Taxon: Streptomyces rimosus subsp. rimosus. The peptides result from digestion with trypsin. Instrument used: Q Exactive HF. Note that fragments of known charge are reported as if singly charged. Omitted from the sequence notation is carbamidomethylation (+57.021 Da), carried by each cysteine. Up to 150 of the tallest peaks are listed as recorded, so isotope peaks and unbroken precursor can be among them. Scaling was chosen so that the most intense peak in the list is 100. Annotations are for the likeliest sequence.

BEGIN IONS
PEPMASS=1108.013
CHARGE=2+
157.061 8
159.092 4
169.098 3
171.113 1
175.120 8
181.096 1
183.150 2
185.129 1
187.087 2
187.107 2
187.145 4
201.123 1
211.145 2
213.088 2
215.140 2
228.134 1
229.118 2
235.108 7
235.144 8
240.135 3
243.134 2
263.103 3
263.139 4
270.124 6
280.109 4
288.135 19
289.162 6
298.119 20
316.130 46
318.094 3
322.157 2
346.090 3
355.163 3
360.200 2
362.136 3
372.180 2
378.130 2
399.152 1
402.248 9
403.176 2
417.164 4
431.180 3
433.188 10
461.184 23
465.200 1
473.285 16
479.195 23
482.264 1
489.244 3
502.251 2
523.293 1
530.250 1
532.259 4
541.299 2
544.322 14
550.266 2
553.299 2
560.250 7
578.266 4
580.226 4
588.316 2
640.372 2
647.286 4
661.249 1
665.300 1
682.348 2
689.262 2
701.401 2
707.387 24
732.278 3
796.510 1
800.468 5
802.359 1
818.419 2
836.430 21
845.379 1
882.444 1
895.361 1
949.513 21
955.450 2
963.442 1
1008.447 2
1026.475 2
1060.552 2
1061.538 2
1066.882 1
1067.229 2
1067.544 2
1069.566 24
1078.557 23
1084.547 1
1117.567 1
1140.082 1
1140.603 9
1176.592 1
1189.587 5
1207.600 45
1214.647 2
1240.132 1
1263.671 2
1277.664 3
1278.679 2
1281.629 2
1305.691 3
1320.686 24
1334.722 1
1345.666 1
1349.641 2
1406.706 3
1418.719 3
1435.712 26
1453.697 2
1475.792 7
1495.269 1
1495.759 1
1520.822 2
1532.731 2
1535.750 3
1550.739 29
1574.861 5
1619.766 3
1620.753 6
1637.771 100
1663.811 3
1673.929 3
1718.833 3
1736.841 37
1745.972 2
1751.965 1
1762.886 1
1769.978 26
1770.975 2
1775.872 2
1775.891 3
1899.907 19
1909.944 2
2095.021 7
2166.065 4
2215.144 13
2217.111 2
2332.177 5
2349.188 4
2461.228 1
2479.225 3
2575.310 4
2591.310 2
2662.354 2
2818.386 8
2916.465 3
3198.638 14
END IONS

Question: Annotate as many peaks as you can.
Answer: {"175.120": "y1", "289.162": "y2", "402.248": "y3", "473.285": "y4", "544.322": "y5", "707.387": "y6", "836.430": "y7", "949.513": "y8", "1078.557": "y9", "1207.600": "y10", "1320.686": "y11", "1435.712": "y12", "1550.739": "y13", "1637.771": "y14", "1736.841": "y15", "1899.907": "y16", "316.130": "b2", "479.195": "b3", "578.266": "b4", "665.300": "b5", "818.419": "y7-H2O", "1060.552": "y9-H2O", "1061.538": "y9-NH3", "1189.587": "y10-H2O", "1532.731": "y13-H2O", "1619.766": "y14-H2O", "1620.753": "y14-NH3", "1718.833": "y15-H2O", "298.119": "b2-H2O", "461.184": "b3-H2O", "560.250": "b4-H2O", "647.286": "b5-H2O", "288.135": "a2", "550.266": "a4", "169.098": "VS-H2O internal", "185.129": "AL internal", "187.107": "VS internal", "201.123": "DI-CO internal", "215.140": "IE-CO internal", "228.134": "LN internal", "229.118": "DI internal", "235.108": "YA internal", "235.144": "YV-CO internal", "243.134": "IE internal", "263.139": "YV internal", "318.094": "SDD internal", "372.180": "IEE internal", "417.164": "VSDD internal", "431.180": "SDDI internal", "465.200": "YVSD internal", "159.092": "Imm-W"}

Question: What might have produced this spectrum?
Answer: {"EWYVSDDIEELEYAALNR": 0.99}